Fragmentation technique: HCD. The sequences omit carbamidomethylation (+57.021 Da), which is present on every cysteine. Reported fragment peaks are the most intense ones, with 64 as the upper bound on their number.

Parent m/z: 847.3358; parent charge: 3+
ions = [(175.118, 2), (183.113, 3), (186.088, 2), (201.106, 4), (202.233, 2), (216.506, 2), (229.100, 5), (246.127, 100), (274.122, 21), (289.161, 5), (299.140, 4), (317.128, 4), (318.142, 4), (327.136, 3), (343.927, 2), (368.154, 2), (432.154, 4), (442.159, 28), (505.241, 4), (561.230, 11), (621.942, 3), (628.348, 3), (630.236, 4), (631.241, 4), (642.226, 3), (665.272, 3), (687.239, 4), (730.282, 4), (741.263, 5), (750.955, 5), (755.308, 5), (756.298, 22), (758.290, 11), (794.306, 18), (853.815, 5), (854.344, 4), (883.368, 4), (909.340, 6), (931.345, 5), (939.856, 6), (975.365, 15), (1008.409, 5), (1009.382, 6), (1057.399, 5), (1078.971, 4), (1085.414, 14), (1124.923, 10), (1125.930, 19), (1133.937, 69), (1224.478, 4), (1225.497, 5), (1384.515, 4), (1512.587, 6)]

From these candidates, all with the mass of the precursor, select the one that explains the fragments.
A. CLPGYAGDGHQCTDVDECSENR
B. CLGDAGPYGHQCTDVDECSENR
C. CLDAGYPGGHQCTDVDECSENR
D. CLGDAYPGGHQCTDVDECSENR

Pick A, CLPGYAGDGHQCTDVDECSENR. Matched fragment ions of the b and y series: 16 for A, 13 for B, 13 for C and 13 for D.

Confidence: high
Marked peaks: y1 (175.12) | a2 (246.13) | b2 (274.12) | y2 (289.16) | int PGY (318.14) | y4 (505.24) | int PGYAGD (561.23) | y5 (665.27) | y20 3+ (756.30) | b14-NH3 2+ (758.29) | y6 (794.31) | y14 2+ (853.82) | y7 (909.34) | y16-NH3 2+ (931.35) | y16 2+ (939.86) | y17 2+ (975.37) | y8 (1008.41) | b18-H2O 2+ (1009.38) | y19 2+ (1085.41) | y20-H2O 2+ (1124.92) | y20 2+ (1133.94) | y10 (1224.48) | y11 (1384.52) | y12 (1512.59)